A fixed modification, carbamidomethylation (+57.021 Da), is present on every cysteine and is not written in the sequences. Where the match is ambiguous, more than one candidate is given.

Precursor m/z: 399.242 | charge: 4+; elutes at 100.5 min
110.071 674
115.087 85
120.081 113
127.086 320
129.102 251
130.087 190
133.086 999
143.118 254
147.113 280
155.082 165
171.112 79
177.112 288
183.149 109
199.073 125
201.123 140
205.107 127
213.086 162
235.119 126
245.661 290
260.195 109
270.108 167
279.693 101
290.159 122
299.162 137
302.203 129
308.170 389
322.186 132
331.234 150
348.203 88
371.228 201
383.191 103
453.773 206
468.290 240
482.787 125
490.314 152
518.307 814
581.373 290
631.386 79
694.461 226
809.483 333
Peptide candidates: {"GIHPLLGPDLLHALK": 0.99}
PTMs: none
Molecular formula: C75H124N20O18
Theoretical neutral mass: 1592.9402 Da
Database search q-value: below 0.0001
Observed mass: 1592.939 Da
Interpreted peaks:
110.071 674 immonium H
115.087 85 unassigned
120.081 113 unassigned
127.086 320 GP-CO internal
129.102 251 y1-H2O+
130.087 190 y1-NH3+
133.086 999 unassigned
143.118 254 a2+
147.113 280 y1+
155.082 165 GP internal
171.112 79 b2+
177.112 288 unassigned
183.149 109 unassigned
199.073 125 unassigned
201.123 140 unassigned
205.107 127 unassigned
213.086 162 PD internal
235.119 126 HP internal
245.661 290 unassigned
260.195 109 y2+
270.108 167 GPD internal
279.693 101 unassigned
290.159 122 b3-H2O+
299.162 137 unassigned
302.203 129 unassigned
308.170 389 b3+
322.186 132 LHA internal
331.234 150 y3+
348.203 88 IHP internal
371.228 201 unassigned
383.191 103 LGPD internal
453.773 206 y8++
468.290 240 y4+
482.787 125 unassigned
490.314 152 a5+
518.307 814 b5+
581.373 290 y5+
631.386 79 b6+
694.461 226 y6+
809.483 333 y7+

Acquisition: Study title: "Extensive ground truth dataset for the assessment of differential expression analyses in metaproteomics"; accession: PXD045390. Digestion of the proteins employed trypsin. Instrument used: Orbitrap Exploris 480. Fragmentation used: HCD.